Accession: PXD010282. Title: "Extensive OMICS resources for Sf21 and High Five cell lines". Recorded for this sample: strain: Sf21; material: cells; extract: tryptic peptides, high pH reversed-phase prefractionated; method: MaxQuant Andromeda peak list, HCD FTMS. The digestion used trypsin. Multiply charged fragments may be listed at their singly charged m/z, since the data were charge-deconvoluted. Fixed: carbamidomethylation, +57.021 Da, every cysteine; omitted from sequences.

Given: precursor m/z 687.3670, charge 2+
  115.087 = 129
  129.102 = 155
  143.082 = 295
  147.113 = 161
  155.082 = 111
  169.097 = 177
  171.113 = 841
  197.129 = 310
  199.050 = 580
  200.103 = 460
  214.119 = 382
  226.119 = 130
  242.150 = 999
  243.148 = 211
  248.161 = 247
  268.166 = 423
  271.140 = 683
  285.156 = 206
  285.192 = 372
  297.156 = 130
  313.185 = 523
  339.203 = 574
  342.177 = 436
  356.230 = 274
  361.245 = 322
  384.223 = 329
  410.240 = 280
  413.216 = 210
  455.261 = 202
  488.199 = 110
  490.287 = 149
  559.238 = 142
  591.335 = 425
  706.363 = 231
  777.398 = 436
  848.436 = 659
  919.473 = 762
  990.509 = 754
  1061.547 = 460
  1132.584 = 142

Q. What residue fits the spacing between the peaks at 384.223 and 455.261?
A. A gap of 71.038 fits alanine (A), residue mass 71.037.

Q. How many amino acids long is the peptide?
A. It has 15 residues.

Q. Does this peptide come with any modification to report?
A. No modifications to list.

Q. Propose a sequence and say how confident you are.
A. LGAAAAAAADTELTK (prob. 0.99)

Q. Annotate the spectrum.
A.
- 115.087: internal-AA-CO
- 129.102: y(1)-H2O
- 143.082: internal-AA
- 147.113: y(1)
- 171.113: b(2)
- 200.103: internal-GAA
- 214.119: internal-AAA
- 242.150: b(3)
- 248.161: y(2)
- 271.140: internal-GAAA
- 285.156: internal-AAAA
- 285.192: a(4)
- 313.185: b(4)
- 356.230: a(5)
- 361.245: y(3)
- 384.223: b(5)
- 455.261: b(6)
- 490.287: y(4)
- 591.335: y(5)
- 706.363: y(6)
- 777.398: y(7)
- 848.436: y(8)
- 919.473: y(9)
- 990.509: y(10)
- 1061.547: y(11)
- 1132.584: y(12)

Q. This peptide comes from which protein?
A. Coatomer subunit beta' (LOC118275640, A0A9R0EPI2, Spodoptera frugiperda), residues 689 to 703; number of other genes with the same peptide: 2.

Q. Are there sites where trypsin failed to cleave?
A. Missed cleavages: none.

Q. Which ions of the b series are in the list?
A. b2, b3, b4, b5 and b6.